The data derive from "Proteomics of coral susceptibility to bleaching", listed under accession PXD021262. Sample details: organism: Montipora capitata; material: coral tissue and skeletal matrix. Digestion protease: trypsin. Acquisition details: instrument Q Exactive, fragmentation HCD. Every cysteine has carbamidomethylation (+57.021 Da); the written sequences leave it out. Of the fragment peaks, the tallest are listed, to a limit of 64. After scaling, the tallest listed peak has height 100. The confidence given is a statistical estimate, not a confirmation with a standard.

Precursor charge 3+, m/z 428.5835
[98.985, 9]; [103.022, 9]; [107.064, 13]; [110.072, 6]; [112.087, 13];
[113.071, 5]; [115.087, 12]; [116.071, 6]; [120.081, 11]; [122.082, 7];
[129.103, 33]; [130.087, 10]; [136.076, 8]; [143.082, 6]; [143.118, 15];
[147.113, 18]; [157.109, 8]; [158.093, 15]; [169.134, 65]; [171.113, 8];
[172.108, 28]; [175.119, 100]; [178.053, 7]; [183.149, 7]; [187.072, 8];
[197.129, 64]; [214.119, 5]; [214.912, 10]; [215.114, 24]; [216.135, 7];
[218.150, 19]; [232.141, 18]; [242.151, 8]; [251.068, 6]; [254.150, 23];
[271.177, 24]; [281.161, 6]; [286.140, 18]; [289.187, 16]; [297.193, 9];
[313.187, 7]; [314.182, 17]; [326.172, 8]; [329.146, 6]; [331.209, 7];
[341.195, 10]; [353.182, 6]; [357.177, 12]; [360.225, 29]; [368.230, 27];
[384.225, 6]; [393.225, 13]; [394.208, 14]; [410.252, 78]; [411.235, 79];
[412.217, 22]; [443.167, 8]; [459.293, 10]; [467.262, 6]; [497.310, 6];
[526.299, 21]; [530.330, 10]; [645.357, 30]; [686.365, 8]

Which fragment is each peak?
147.113 is y1+ | 218.150 is y2+ | 289.187 is y3+ | 360.225 is y4+ | 459.293 is y5+ | 530.330 is y6+ | 645.357 is y7+ | 216.135 is b2+ | 526.299 is b5+ | 129.103 is y1-H2O+ | 130.087 is y1-NH3+ | 271.177 is y3-H2O+ | 297.193 is b3-H2O+ | 411.235 is b4-H2O+ | 412.217 is b4-NH3+ | 214.119 is int AAA | 242.151 is int AVA | 286.140 is int DAV | 313.187 is int AVAA | 326.172 is int PLD | 357.177 is int DAVA

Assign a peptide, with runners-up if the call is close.
SKVNPLDAVAAAK (high, 99%)

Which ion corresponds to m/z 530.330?
m/z 530.330 represents y6+, namely the last 6 residues (AVAAAK), charge 1+.

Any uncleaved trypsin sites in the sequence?
The chain stayed uncut after K2, which makes 1.